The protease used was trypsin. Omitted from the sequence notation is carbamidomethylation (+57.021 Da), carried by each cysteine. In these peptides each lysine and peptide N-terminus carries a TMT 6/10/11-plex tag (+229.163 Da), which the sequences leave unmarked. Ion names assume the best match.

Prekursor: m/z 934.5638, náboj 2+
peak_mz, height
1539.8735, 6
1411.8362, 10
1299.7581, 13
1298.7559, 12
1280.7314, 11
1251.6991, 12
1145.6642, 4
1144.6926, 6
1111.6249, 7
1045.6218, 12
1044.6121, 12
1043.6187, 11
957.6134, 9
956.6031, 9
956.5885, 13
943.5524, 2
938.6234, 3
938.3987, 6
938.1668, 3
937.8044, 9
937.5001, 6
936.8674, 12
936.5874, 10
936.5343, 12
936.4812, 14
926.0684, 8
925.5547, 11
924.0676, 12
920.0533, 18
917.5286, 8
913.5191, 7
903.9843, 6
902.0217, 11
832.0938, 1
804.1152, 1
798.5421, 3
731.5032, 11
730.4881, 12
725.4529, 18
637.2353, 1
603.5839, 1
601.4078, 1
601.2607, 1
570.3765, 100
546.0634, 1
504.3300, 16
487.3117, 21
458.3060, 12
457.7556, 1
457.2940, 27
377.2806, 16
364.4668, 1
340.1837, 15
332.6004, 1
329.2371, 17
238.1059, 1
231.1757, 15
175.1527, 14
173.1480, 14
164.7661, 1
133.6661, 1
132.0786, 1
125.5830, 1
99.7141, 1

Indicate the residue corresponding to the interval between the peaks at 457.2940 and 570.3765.
Measured gap 113.0825 versus residue mass 113.0841: a match to leucine or isoleucine (L/I).

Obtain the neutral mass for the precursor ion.
By the relation M = (m/z − 1.00728) × 2, M is 1867.113 Da.

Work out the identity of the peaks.
504.33 -> y2, 730.49 -> y4, 956.60 -> y6, 1043.62 -> y7, 1144.69 -> y8, 1298.76 -> y10, 1411.84 -> y11, 1539.87 -> y12, 329.24 -> b1, 457.29 -> b2, 570.38 -> b3, 1251.70 -> b10, 487.31 -> y2-NH3, 1280.73 -> y10-H2O, 925.55 -> prec-H2O++, 926.07 -> prec-NH3++, 340.18 -> PEL internal, 957.61 -> y6 13C, 1299.76 -> y10 13C

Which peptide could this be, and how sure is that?
VQLPGTSPELLQK
How sure: confident, 99%
Alternative assignments: -

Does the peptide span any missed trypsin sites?
No, none.